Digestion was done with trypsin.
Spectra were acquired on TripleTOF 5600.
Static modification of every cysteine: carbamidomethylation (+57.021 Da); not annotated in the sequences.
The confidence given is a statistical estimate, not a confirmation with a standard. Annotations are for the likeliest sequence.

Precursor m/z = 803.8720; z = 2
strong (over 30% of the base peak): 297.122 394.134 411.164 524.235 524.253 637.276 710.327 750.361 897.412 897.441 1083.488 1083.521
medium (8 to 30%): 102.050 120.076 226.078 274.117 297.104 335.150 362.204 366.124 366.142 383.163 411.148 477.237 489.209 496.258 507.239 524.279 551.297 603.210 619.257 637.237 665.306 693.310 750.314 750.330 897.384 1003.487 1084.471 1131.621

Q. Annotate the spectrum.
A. {"297.122": "b3", "362.204": "y3", "394.134": "b4-NH3", "411.164": "b4", "477.237": "y4", "524.253": "b5", "619.257": "y5-H2O", "693.310": "b6-NH3", "710.327": "b6", "750.330": "y6", "897.412": "y7", "1083.488": "y8"}

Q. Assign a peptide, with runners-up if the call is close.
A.
  [-17.0265]-QGQNLWFLCDSQK (99%)

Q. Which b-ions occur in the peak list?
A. b3, b4, b5 and b6.